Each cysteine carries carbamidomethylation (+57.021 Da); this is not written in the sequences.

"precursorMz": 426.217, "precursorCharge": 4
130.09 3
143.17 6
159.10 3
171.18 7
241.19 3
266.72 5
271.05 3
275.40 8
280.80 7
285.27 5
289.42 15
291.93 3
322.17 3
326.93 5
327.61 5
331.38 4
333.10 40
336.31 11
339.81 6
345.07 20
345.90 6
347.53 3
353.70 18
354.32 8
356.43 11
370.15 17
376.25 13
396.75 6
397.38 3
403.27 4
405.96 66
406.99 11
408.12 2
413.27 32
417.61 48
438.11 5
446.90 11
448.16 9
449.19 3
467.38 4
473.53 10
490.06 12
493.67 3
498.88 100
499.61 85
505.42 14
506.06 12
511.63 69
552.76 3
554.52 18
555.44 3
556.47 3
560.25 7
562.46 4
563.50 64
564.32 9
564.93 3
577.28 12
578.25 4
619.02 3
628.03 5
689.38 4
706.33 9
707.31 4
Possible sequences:
1. GLNYEEWVEGLKHK | 99%
Mods: none
Molecular formula: C78H116N20O23
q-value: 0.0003
Measured neutral mass: 1700.839 Da
Residues whose order the peaks leave open: G1-L2, E9-K14
Annotated peaks: y_6^2 (356.43); y_7^2 (405.96); y_8^2 (498.88); y_8^3 (333.10); y_9^2 (563.50); y_9^3 (376.25); y_10^2 (628.03); y_11^3 (473.53); y_12^3 (511.63); b_2 (171.18); b_3 (285.27); b_4 (448.16); b_5 (577.28); b_6 (706.33); b_7^2 (446.90); y_9-18^2 (554.52); imm(W) (159.10); b_4 13C (449.19); b_5 13C (578.25); b_6 13C (707.31)

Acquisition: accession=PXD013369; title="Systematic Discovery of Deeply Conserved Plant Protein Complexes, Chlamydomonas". Sample: Chlamydomonas reinhardtii. The sample: run type: fraction series; strain: UTEX 2337 (cell wall-less); material: whole cells; extract: nuclear extract (CelLytic PN kit); method: size exclusion fractionation (BioSep-SEC-s4000), Orbitrap Fusion; fraction: 34. The digest was prepared with trypsin. Fragment tolerance: 0.5 m/z.